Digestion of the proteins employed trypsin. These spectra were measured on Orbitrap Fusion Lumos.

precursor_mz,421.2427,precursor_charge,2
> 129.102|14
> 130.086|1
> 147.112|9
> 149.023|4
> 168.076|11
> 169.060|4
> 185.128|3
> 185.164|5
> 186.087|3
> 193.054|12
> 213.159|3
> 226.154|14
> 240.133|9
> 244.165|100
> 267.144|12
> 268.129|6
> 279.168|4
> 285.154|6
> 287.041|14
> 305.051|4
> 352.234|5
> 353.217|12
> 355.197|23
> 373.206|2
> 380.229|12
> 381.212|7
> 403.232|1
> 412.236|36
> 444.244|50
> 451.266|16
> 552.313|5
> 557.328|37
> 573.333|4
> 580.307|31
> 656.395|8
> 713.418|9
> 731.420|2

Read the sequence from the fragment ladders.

The 2+ precursor at m/z 421.2427 corresponds to a neutral mass of 840.471 Da.

We read the y series from the C-terminus, starting from water plus a proton (19.018):
y1 147.112: +128.094 = K
y2 244.165: +97.053 = P
y3 373.206: +129.041 = E
y4 444.244: +71.038 = A
y5 557.328: +113.084 = L/I
y6 656.395: +99.067 = V
y7 713.418: +57.023 = G
How far from the last y ion to MH+? 128.06 = Q

The b series is read from the N-terminus and starts from a proton (1.007):
b2 186.087: +185.080 = perhaps A + N, or G + Q (order unknown)
b3 285.154: +99.067 = V

Record: peptide QGVIAEPK, matched; mass 840.471 Da, calculated. The ladders do not distinguish L from I.

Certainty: 99%
Marked peaks:
  129.102 y1-18
  130.086 y1-17
  147.112 y1
  168.076 b2-18
  169.060 b2-17
  185.128 internal IA
  185.164 internal VI-28
  186.087 b2
  213.159 internal VI
  226.154 y2-18
  244.165 y2
  267.144 b3-18
  268.129 b3-17
  279.168 y5^2
  285.154 b3
  355.197 y3-18
  373.206 y3
  380.229 b4-18
  381.212 b4-17
  412.236 precursor-18^2
  444.244 y4
  451.266 b5-18
  557.328 y5
  580.307 b6-18
  656.395 y6
  713.418 y7